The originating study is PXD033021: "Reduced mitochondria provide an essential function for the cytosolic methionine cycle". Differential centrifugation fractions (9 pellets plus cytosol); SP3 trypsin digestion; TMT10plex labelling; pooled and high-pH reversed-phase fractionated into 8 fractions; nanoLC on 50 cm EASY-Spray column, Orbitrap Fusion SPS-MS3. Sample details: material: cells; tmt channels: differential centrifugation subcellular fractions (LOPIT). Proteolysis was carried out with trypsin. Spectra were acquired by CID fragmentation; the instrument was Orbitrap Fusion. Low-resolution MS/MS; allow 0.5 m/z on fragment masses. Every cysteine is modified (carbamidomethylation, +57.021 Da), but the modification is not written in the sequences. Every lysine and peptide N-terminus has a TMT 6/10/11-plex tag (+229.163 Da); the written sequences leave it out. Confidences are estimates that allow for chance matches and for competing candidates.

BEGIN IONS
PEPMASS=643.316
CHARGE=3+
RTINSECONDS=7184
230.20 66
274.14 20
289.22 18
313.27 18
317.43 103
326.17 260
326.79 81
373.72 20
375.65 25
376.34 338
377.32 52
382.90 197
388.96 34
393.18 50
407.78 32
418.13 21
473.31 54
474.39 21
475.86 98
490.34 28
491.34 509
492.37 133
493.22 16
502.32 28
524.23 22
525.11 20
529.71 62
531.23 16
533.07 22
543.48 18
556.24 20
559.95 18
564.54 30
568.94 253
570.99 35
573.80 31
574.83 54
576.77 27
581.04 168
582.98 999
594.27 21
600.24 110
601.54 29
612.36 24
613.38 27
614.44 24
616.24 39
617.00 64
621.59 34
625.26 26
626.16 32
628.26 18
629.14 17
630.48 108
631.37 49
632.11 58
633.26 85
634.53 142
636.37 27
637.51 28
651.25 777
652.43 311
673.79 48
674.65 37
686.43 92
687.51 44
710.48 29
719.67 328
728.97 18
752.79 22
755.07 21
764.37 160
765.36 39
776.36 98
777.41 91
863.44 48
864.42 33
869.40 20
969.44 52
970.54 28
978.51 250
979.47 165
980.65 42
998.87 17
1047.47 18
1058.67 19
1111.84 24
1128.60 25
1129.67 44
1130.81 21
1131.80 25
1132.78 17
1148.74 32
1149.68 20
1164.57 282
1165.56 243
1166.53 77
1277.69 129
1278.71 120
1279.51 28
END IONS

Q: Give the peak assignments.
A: 582.98 (b7++), 651.25 (y3), 491.34 (y2), 376.34 (y1), 719.67 (b9++), 652.43 (y3 isotope), 1164.57 (b7), 326.17 (y3++), 978.51 (b6), 1165.56 (b7 isotope), 382.90 (y4++), 979.47 (b6 isotope), 764.37 (y4), 492.37 (y2 isotope), 1277.69 (b8), 1278.71 (b8 isotope), 630.48 (b8-H2O++), 776.36 (b4), 475.86 (y5++), 473.31 (y2-H2O), 377.32 (y1 isotope), 393.18 (b1), 863.44 (b5), 765.36 (y4 isotope), 864.42 (b5 isotope), 613.38 (b3), 556.24 (b2)

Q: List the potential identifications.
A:
1. YYGYSDWLCDK [secure, 99%]